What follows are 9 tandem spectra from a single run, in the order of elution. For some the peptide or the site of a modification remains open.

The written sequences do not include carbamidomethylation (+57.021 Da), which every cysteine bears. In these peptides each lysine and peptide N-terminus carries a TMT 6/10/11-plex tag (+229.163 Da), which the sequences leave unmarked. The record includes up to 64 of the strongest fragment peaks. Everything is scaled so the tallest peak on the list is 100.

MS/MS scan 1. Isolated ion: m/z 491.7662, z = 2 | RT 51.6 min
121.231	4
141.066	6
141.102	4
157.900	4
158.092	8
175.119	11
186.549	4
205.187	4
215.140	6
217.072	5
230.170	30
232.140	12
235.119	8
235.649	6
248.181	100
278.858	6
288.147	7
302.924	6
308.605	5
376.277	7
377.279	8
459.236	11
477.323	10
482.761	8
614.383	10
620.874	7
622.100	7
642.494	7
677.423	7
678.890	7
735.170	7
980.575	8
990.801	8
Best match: unknown

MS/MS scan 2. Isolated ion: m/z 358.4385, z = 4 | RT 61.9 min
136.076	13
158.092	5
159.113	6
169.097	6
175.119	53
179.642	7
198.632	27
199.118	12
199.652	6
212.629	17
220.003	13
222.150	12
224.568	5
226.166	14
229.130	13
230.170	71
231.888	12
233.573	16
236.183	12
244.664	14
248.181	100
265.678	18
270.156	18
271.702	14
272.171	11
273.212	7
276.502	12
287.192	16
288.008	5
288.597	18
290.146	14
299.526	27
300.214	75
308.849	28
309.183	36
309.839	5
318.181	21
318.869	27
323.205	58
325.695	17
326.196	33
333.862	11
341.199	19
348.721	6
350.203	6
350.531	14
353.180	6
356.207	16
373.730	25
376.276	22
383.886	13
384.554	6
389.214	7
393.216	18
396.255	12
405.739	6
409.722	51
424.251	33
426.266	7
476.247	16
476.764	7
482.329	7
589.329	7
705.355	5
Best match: GRYPDHSVDR
Estimated confidence: 95%
Molecular formula: C58[13C]4H96N19[15N]O19; Explained intensity: 22%; From protein: Scaffold attachment factor B1 (SAFB, Q15424); Species: Homo sapiens
Peak annotations:
136.076	13	immonium Y
158.092	5	y1-NH3
159.113	6	?
169.097	6	?
175.119	53	y1
179.642	7	?
198.632	27	?
199.118	12	?
199.652	6	?
212.629	17	?
220.003	13	?
222.150	12	b2++
224.568	5	?
226.166	14	?
229.130	13	?
230.170	71	intact tag
231.888	12	?
233.573	16	?
236.183	12	?
244.664	14	?
248.181	100	?
265.678	18	?
270.156	18	?
271.702	14	?
272.171	11	?
273.212	7	?
276.502	12	?
287.192	16	b1
288.008	5	?
288.597	18	?
290.146	14	y2
299.526	27	?
300.214	75	?
308.849	28	?
309.183	36	?
309.839	5	?
318.181	21	?
318.869	27	?
323.205	58	?
325.695	17	?
326.196	33	?
333.862	11	?
341.199	19	?
348.721	6	?
350.203	6	?
350.531	14	?
353.180	6	?
356.207	16	?
373.730	25	?
376.276	22	?
383.886	13	?
384.554	6	?
389.214	7	y3
393.216	18	?
396.255	12	?
405.739	6	?
409.722	51	b5++
424.251	33	?
426.266	7	b2-NH3
476.247	16	y4
476.764	7	?
482.329	7	?
589.329	7	b3-NH3
705.355	5	?

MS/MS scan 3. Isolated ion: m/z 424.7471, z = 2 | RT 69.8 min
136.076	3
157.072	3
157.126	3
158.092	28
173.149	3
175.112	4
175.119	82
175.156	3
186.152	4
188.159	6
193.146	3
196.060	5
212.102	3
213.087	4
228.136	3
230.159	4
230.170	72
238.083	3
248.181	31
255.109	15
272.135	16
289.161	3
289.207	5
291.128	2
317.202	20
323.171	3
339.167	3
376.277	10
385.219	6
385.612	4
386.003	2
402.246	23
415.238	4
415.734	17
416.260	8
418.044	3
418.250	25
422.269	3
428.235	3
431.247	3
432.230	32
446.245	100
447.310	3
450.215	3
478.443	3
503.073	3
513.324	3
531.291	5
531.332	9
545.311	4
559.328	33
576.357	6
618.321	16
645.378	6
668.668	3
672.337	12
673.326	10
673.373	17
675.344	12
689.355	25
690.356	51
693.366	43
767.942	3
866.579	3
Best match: no peptide assigned

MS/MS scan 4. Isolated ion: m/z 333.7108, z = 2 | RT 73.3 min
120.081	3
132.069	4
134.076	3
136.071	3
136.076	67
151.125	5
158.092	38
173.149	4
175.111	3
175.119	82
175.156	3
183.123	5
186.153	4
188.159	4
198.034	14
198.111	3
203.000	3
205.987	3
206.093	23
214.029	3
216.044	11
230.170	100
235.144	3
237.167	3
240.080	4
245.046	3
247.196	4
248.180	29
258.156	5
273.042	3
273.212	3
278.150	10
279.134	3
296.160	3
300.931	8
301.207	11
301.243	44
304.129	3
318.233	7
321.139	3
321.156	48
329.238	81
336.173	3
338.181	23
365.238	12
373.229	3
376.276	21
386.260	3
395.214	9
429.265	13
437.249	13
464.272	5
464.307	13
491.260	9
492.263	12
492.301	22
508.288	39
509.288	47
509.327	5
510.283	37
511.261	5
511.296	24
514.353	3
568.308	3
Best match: unidentified

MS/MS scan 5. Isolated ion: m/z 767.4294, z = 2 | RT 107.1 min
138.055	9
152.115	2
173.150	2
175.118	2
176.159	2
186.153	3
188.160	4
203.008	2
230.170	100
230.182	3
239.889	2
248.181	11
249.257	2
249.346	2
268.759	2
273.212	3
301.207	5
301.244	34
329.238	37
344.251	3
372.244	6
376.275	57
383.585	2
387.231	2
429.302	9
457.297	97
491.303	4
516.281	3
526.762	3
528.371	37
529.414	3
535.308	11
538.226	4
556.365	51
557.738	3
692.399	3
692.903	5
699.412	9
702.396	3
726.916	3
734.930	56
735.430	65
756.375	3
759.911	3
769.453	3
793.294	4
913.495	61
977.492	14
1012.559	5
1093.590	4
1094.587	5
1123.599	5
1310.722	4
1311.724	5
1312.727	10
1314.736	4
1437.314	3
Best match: none found

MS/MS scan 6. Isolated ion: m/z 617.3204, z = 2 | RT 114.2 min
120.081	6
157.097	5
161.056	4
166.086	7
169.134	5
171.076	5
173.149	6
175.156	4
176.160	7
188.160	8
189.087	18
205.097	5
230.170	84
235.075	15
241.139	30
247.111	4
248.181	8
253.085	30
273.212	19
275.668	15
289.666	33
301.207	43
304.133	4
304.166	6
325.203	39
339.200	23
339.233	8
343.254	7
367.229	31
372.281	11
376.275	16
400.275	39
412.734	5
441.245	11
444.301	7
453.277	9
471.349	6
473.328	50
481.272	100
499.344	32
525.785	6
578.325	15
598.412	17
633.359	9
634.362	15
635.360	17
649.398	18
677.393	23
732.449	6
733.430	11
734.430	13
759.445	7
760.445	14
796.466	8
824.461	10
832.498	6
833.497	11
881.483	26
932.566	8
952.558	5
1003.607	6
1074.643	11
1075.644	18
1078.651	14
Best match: not identified

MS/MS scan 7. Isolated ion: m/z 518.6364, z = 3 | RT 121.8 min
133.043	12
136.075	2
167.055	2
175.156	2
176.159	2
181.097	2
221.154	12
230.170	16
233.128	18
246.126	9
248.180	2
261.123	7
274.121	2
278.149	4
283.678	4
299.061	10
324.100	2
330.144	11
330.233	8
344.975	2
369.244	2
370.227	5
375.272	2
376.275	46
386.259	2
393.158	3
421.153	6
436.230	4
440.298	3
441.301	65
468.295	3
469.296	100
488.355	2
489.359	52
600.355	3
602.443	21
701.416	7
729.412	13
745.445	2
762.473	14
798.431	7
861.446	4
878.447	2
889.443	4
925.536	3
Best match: not identified

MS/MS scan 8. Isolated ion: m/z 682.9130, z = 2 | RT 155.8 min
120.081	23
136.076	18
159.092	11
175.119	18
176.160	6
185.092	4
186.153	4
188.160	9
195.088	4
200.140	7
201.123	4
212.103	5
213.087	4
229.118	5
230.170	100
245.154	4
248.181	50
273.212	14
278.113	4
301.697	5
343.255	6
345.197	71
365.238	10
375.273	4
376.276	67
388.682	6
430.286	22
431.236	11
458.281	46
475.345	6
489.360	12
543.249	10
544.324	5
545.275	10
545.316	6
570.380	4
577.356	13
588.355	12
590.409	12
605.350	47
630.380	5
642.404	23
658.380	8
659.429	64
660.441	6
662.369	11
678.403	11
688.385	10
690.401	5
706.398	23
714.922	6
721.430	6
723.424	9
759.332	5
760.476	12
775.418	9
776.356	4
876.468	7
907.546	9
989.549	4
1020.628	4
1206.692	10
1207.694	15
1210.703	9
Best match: DIFAEALK
Estimated confidence: 40%
Peak annotations:
120.081	23	immonium F
136.076	18	?
159.092	11	?
175.119	18	?
176.160	6	?
185.092	4	?
186.153	4	?
188.160	9	?
195.088	4	?
200.140	7	?
201.123	4	?
212.103	5	?
213.087	4	?
229.118	5	?
230.170	100	intact tag
245.154	4	?
248.181	50	?
273.212	14	?
278.113	4	?
301.697	5	?
343.255	6	?
345.197	71	b1
365.238	10	?
375.273	4	?
376.276	67	y1
388.682	6	?
430.286	22	a2
431.236	11	?
458.281	46	b2
475.345	6	?
489.360	12	y2
543.249	10	?
544.324	5	?
545.275	10	?
545.316	6	?
570.380	4	?
577.356	13	a3
588.355	12	?
590.409	12	?
605.350	47	b3
630.380	5	?
642.404	23	?
658.380	8	b4-H2O
659.429	64	?
660.441	6	?
662.369	11	?
678.403	11	?
688.385	10	?
690.401	5	?
706.398	23	?
714.922	6	?
721.430	6	?
723.424	9	?
759.332	5	?
760.476	12	y5
775.418	9	?
776.356	4	?
876.468	7	b6
907.546	9	y6
989.549	4	b7
1020.628	4	y7
1206.692	10	?
1207.694	15	?
1210.703	9	?

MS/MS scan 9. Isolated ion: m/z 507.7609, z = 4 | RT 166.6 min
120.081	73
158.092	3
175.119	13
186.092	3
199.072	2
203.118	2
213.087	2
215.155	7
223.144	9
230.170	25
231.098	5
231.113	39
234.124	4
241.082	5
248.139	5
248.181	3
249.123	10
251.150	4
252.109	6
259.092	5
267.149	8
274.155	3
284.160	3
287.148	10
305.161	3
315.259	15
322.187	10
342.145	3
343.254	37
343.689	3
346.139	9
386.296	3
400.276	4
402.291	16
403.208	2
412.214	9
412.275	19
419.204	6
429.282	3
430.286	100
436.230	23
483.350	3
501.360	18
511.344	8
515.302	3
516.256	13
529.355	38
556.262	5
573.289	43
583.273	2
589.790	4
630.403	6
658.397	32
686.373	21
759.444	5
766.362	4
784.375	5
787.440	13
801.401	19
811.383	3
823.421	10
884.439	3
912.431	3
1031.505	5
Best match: no peptide assigned

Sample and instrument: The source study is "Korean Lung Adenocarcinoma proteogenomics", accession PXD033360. Sample from Homo sapiens. Proteogenomic study of lung adenocarcinoma in never-smokers lacking EGFR and ALK alterations, integrating genome, transcriptome and TMT-based proteome and phosphoproteome of tumors and adjacent normal tissue. Tumors were classified into proliferation, immune, angiogenesis and metabolism subgroups with distinct outcomes. Each run is one high-pH fraction of a TMT 10-plex set mixing several patients' samples. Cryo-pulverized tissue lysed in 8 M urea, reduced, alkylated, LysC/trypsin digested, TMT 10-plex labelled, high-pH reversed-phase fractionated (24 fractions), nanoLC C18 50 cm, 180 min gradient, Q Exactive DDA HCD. Experimental condition: material: lung tissue; clinical group: never-smoker lung adenocarcinoma without EGFR or ALK alteration; extract: tryptic peptides, high-pH reversed-phase fraction, global proteome; fraction: 19. The protease used was trypsin. Spectra from Q Exactive, fragmentation method HCD.